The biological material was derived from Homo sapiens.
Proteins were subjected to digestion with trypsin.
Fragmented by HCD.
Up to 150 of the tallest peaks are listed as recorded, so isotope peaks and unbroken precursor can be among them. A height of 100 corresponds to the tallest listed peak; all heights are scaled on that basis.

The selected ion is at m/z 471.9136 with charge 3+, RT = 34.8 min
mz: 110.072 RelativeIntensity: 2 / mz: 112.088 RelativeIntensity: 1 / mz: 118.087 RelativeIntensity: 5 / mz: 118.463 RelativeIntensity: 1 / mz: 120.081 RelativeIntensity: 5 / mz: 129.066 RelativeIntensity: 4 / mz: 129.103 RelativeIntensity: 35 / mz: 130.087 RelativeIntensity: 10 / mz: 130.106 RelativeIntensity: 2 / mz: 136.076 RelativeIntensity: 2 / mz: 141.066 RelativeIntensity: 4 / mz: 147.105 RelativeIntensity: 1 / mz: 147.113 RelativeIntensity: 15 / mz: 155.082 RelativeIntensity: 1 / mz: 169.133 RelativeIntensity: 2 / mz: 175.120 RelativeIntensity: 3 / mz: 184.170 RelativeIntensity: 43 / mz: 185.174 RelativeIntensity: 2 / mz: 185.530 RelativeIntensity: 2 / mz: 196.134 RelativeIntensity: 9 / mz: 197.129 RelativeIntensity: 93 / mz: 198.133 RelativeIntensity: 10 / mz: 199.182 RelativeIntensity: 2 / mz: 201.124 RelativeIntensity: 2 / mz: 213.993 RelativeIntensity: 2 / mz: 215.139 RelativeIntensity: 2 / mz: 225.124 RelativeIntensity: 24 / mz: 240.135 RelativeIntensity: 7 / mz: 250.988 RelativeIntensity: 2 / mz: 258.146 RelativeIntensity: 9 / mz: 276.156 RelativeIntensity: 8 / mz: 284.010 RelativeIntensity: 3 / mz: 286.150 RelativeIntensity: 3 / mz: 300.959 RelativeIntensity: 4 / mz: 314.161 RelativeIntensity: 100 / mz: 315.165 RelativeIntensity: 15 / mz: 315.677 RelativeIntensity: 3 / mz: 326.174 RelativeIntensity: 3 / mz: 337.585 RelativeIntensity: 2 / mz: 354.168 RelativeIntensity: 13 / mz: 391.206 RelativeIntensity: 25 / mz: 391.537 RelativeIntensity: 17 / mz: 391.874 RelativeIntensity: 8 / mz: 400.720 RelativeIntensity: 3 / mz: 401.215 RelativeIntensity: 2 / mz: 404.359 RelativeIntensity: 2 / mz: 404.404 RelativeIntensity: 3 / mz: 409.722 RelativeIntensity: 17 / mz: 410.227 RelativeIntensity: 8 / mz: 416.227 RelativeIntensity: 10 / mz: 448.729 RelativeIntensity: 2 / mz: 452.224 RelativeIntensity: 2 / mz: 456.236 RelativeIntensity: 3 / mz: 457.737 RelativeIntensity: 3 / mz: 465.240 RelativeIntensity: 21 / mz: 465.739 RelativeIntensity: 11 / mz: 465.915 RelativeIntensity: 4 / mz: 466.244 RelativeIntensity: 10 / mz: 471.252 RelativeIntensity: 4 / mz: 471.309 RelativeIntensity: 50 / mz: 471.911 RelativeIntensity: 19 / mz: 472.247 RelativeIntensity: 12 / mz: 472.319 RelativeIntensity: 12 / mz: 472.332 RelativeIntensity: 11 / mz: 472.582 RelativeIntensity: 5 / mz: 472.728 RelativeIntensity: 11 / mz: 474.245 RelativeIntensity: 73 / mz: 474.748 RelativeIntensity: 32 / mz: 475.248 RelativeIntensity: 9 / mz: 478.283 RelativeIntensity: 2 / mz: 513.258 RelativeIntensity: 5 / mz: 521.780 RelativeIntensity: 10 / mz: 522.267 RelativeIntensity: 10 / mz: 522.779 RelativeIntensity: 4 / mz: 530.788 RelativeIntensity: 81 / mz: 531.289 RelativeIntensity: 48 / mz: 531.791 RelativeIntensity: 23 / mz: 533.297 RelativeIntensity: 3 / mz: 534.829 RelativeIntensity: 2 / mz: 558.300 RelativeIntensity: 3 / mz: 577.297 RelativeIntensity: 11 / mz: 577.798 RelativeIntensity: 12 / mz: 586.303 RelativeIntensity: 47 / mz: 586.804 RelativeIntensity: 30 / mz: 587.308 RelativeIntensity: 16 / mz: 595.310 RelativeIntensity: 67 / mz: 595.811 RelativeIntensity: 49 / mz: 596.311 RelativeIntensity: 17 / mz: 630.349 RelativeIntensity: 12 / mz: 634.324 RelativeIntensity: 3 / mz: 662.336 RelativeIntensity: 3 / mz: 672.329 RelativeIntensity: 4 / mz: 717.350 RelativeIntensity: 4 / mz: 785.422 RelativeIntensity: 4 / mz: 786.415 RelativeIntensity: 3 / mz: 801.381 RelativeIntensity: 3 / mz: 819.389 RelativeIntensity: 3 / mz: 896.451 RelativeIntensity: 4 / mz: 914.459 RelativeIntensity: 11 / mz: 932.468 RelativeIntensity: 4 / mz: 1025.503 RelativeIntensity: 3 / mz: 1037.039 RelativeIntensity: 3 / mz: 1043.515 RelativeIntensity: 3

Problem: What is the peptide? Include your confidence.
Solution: (pyro)-QLEIEREEKEK
Probability correct: 99%

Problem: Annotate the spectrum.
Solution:
197.129	a2
530.788	y8^2+
474.245	y7^2+
595.310	y9^2+
595.811	y9^2+ isotope
531.289	y8^2+ isotope
586.303	y9-H2O^2+
129.103	y1-H2O
474.748	y7^2+ isotope
586.804	y9-H2O^2+ isotope
225.124	b2
531.791	y8^2+ 2nd isotope
465.240	y7-H2O^2+
471.911	prec^3+
409.722	y6^2+
596.311	y9^2+ 2nd isotope
587.308	y9-H2O^2+ 2nd isotope
147.113	y1
354.168	b3
472.247	prec^3+ isotope
465.739	y7-H2O^2+ isotope
130.087	y1-NH3
198.133	a2 isotope
521.780	y8-H2O^2+
466.244	y7-H2O^2+ 2nd isotope
475.248	y7^2+ 2nd isotope
258.146	y2-H2O
276.156	y2
410.227	y6^2+ isotope
472.582	prec^3+ 2nd isotope
465.915	prec-H2O^3+
400.720	y6-H2O^2+
326.174	a3
533.297	y4
662.336	y5
286.150	internal ER
401.215	y6-NH3^2+
130.106	y1-H2O isotope
112.088	imm. R-NH3

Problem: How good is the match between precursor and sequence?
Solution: Taking 471.9122 as the calculated m/z, the error equals +3.0 ppm.

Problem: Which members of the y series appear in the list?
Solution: y1, y2, y4, y5, y6, y7, y8 and y9.

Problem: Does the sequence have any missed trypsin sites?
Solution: Uncut after R6 and K9; total 2.

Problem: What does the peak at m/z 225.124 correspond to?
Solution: m/z 225.124 = b2; the first 2 residues (QL), charge 1+.